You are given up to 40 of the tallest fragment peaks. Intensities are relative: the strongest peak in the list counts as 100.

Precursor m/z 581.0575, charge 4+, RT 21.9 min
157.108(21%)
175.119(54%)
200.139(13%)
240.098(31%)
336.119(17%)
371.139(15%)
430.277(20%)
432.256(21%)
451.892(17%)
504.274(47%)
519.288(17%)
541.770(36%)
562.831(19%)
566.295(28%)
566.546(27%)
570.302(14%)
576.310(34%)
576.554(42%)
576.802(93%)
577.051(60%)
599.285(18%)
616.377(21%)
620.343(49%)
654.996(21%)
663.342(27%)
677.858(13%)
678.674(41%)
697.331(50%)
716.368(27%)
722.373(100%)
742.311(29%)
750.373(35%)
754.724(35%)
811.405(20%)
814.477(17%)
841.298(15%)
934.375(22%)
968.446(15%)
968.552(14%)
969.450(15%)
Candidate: RPAAAASADRDDRGPPTSVAALR
Confidence in the match: firm
Modified residues: none | Elemental formula: C95H161N35O33 | Calculated mass: 2320.1996 Da | Explained intensity: 68% | Cleavages seen: 13 of 22 | Source protein: Breakpoint cluster region protein (Bcr, Q6PAJ1) | Protein's organism: Mus musculus | Measured neutral mass: 2320.201 Da | Order taken from the database: P2-S7, A8-D9, G14-P15, P16-T17, S18-V19
Annotated peaks:
157.108(21%) y1-H2O
175.119(54%) y1
200.139(13%) none
240.098(31%) none
336.119(17%) none
371.139(15%) none
430.277(20%) y4
432.256(21%) none
451.892(17%) b13+++
504.274(47%) y14+++
519.288(17%) none
541.770(36%) b11++
562.831(19%) y11++
566.295(28%) y16+++
566.546(27%) none
570.302(14%) none
576.310(34%) none
576.554(42%) precursor-H2O++++
576.802(93%) precursor-NH3++++
577.051(60%) precursor-NH3++++ isotope
599.285(18%) b12++
616.377(21%) y6
620.343(49%) y12++
654.996(21%) b20+++
663.342(27%) none
677.858(13%) y13++
678.674(41%) b21+++
697.331(50%) b14-NH3++
716.368(27%) b22+++
722.373(100%) y22+++
742.311(29%) none
750.373(35%) none
754.724(35%) none
811.405(20%) b9
814.477(17%) y8
841.298(15%) none
934.375(22%) none
968.446(15%) none
968.552(14%) y10
969.450(15%) none

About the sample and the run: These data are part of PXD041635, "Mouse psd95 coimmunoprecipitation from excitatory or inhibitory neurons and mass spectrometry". Sample: Mus musculus. The sample: genotype: PSD95-GFP knock-in, Cre in CaMKII excitatory neurons; neuron type: excitatory; extract: GFP nanobody pull-down of PSD95 complexes. Proteins were proteolysed with trypsin. Peptides were fragmented with HCD and the spectra were recorded on LTQ.